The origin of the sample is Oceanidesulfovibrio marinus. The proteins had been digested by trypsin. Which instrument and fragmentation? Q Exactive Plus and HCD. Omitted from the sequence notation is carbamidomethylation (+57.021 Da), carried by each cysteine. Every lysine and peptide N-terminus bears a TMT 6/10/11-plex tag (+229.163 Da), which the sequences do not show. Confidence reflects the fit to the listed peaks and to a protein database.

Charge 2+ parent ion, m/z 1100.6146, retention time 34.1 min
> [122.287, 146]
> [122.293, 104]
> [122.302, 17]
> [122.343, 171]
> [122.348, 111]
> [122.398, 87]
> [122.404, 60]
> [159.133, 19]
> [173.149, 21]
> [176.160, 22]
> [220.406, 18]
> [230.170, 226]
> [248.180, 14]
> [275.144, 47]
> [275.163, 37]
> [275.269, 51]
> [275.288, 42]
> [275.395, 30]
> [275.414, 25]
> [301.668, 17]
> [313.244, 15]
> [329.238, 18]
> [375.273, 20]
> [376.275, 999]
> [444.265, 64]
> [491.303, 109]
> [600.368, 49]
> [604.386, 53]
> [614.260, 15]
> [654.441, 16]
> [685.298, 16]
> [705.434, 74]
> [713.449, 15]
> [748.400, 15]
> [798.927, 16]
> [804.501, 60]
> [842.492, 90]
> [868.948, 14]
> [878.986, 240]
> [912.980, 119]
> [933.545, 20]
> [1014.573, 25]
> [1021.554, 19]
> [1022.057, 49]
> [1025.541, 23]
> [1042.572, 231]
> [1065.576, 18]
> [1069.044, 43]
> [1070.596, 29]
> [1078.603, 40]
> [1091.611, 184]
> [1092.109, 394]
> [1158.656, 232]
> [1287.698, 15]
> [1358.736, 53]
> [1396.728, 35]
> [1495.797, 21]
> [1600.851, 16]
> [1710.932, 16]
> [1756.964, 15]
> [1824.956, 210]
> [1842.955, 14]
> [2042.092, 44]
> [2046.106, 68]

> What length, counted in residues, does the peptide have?
A total of 16 residues.

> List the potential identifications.
VDRLEAEPGAEVTLDK [99%]

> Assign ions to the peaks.
| m/z | ion |
|---|---|
| 230.170 | whole tag |
| 329.238 | b1 |
| 376.275 | y1 |
| 444.265 | b2 |
| 491.303 | y2 |
| 600.368 | b3 |
| 604.386 | y3 |
| 705.434 | y4 |
| 713.449 | b4 |
| 748.400 | b12^2 |
| 798.927 | b13^2 |
| 804.501 | y5 |
| 842.492 | b5 |
| 878.986 | y14^2 |
| 912.980 | b15^2 |
| 933.545 | y6 |
| 1014.573 | a7 |
| 1025.541 | b7-NH3 |
| 1042.572 | b7 |
| 1091.611 | precursor-H2O^2 |
| 1092.109 | precursor-NH3^2 |
| 1158.656 | y9 |
| 1287.698 | y10 |
| 1358.736 | y11 |
| 1396.728 | b11 |
| 1495.797 | b12 |
| 1600.851 | y13 |
| 1756.964 | y14 |
| 1824.956 | b15 |

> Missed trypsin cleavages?
It contains 1, located after R3.